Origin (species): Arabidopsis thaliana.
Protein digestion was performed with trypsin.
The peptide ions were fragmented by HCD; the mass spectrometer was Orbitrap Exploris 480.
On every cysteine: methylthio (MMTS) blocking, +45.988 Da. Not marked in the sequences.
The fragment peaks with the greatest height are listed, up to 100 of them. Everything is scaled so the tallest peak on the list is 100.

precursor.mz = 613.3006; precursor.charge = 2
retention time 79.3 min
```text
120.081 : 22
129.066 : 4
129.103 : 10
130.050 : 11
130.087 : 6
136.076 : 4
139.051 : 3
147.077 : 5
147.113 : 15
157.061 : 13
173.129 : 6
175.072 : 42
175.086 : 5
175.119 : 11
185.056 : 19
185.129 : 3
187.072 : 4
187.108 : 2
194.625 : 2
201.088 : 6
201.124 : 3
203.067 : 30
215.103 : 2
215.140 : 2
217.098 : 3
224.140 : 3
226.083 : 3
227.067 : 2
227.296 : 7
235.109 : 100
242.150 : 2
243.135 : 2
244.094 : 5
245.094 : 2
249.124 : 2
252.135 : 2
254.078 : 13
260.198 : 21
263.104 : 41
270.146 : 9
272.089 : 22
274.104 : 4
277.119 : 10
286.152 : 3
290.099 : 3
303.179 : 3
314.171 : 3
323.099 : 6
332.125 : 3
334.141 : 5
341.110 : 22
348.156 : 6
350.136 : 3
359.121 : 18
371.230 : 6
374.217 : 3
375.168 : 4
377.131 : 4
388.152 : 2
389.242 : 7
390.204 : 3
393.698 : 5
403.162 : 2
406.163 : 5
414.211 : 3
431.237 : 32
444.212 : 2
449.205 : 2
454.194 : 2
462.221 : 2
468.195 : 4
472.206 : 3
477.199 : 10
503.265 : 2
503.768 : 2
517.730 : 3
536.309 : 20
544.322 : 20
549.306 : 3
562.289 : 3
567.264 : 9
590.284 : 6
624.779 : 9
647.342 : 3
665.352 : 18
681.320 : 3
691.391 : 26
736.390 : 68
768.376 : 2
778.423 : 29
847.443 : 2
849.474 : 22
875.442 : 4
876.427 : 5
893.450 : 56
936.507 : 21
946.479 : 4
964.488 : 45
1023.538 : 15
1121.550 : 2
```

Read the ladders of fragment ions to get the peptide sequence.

Neutral precursor mass: 1224.587 Da, from m/z 613.3006 at charge 2+.

Starting from water plus a proton (19.018), the y series reads from the C-terminus:
y1 147.113: +128.095 = K
y2 260.198: +113.085 = L/I
y3 389.242: +129.044 = E
y4 536.309: +147.067 = F
y5 665.352: +129.043 = E
y6 736.390: +71.038 = A
y7 849.474: +113.084 = L/I
y8 936.507: +87.033 = S
y9 1023.538: +87.031 = S
Whole peptide (MH+) minus the last y ion: 202.06 = possibly D + S (order not shown)

b series, N-terminal residue first, counted from a proton (1.007):
b2 203.067: +202.060 = possibly A + M, or D + S (order not shown)
b3 290.099: +87.032 = S
b4 377.131: +87.032 = S

Sequence with mass gaps: <202.060>SSLAEFELK. Mass does not tell L from I, so L stands for either.

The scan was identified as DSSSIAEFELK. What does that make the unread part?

DS weighs 202.059, for the gap of 202.060.
Its calculated mass is 1224.587 Da, and the precursor gives 1224.587.

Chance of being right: 0.99
Fragment annotation: 120.081 Imm-F, 129.103 y1-H2O, 130.087 y1-NH3, 147.113 y1, 175.072 a2, 185.056 b2-H2O, 203.067 b2, 260.198 y2, 272.089 b3-H2O, 290.099 b3, 314.171 int. IAE, 348.156 int. AEF, 359.121 b4-H2O, 371.230 y3-H2O, 377.131 b4, 388.152 int. EFE-H2O, 389.242 y3, 390.204 int. FEL, 406.163 int. EFE, 472.206 b5-H2O, 477.199 int. AEFE, 503.265 y9-H2O++, 503.768 y9-H2O++ isotope, 536.309 y4, 647.342 y5-H2O, 665.352 y5, 736.390 y6, 849.474 y7, 936.507 y8, 1023.538 y9